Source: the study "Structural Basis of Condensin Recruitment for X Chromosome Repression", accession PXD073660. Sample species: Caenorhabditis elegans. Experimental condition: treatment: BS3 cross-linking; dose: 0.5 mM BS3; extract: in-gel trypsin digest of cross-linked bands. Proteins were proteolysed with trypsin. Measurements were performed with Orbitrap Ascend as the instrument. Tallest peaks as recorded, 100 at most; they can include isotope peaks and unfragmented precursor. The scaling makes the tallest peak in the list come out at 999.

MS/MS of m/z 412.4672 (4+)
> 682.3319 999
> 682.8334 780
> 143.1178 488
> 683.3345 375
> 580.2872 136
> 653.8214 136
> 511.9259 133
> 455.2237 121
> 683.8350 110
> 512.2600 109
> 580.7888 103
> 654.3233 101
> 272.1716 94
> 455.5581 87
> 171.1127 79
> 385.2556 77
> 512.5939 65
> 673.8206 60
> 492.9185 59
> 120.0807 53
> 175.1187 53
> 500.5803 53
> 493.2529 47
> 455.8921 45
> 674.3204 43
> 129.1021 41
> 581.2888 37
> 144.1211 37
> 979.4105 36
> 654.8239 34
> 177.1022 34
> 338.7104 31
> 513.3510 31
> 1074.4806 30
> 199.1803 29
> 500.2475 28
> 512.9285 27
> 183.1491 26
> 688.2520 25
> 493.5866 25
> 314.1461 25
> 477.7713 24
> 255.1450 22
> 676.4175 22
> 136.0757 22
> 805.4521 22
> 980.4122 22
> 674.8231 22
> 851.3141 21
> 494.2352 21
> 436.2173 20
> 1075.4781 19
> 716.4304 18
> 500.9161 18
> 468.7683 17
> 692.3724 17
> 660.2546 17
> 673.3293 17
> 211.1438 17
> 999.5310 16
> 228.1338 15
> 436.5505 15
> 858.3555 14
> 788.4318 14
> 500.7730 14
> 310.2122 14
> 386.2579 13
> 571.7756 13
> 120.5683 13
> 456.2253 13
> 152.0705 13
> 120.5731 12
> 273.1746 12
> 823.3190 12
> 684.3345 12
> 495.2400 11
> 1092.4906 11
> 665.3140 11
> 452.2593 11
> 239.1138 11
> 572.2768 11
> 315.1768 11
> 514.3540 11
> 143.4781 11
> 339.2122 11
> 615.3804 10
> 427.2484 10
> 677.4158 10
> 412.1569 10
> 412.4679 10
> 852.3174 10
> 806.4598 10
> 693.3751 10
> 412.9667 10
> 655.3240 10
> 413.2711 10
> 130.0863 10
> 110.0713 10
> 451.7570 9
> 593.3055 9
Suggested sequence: IGIGFC[+57.0215]H[+57.0215]EYKLPR - probable, 90%
PTMs: carbamidomethylation on C6 and carbamidomethylation on H7; Formula: C75H115N21O19S; Calculated monoisotopic mass: 1645.8399 Da; Precursor error: -0.1 ppm; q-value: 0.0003; Protein: Chromosome condensation protein dpy-27 (dpy-27, P48996); Observed mass: 1645.840 Da
Assigned peaks: 175.1187 y1+, 272.1716 y2+, 385.2556 y3+, 513.3510 y4+, 676.4175 y5+, 338.7104 y5++, 805.4521 y6+, 999.5310 y7+, 580.2872 y8++, 653.8214 y9++, 436.2173 y9+++, 682.3319 y10++, 455.2237 y10+++, 492.9185 y11+++, 511.9259 y12+++, 171.1127 b2+, 255.1450 y2-NH3+, 788.4318 y6-NH3+, 571.7756 y8-NH3++, 673.3293 y10-H2O++, 673.8206 y10-NH3++, 143.1178 a2+, 412.4679 p++++, 183.1491 int. LP-CO, 211.1438 int. LP, 228.1338 int. GIG, 110.0713 imm H, 120.0807 imm F, 136.0757 imm Y, 144.1211 a2+ iso1, 273.1746 y2+ iso1, 339.2122 y5++ iso1, 386.2579 y3+ iso1, 436.5505 y9+++ iso1, 455.5581 y10+++ iso1, 455.8921 y10+++ iso2, 456.2253 y10+++ iso3, 493.2529 y11+++ iso1, 493.5866 y11+++ iso2, 512.2600 y12+++ iso1, 512.5939 y12+++ iso2, 512.9285 y12+++ iso3, 514.3540 y4+ iso1, 572.2768 y8-NH3++ iso1, 580.7888 y8++ iso1, 581.2888 y8++ iso2, 654.3233 y9++ iso1, 654.8239 y9++ iso2, 655.3240 y9++ iso3, 674.3204 y10-NH3++ iso1, 674.8231 y10-NH3++ iso2, 677.4158 y5+ iso1, 682.8334 y10++ iso1, 683.3345 y10++ iso2, 683.8350 y10++ iso3, 806.4598 y6+ iso1